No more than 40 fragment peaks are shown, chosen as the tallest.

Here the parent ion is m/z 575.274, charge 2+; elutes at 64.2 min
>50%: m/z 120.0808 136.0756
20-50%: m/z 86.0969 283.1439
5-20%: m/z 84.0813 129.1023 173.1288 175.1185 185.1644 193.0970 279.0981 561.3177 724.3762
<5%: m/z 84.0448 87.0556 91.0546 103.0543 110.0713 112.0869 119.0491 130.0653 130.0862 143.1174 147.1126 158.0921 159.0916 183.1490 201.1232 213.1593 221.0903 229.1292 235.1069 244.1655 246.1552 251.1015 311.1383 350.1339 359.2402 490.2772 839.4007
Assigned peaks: 175.12 = y1; 246.16 = y2; 359.24 = y3; 490.28 = y4; 561.32 = y5; 724.38 = y6; 839.40 = y7; 311.14 = b2; 158.09 = y1-NH3; 229.13 = y2-NH3; 283.14 = a2; 235.11 = internal YA; 251.10 = internal YD-CO; 279.10 = internal YD; 350.13 = internal DYA; 86.10 = imm(L/I); 112.09 = imm(R-NH3); 120.08 = imm(F); 136.08 = imm(Y)
Proposed peptide: FYDYAMIAR (confident, 99%)
PTMs: none; Monoisotopic mass: 1148.5325 Da; Protein match: Carbon-nitrogen hydrolase family protein (BG04_3314, A0A0B6AR91); Position in protein: 178-186; Organism: Priestia megaterium; Observed mass: 1148.533 Da; Order not fixed by the main ion series: F1-Y2

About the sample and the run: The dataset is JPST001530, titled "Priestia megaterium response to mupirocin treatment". Organism(s): Priestia megaterium NBRC 15308 = ATCC 14581. Sample details: strain: NBRC 15308 (ATCC 14581). Cleavage enzyme: trypsin. The instrument in this experiment was Q Exactive.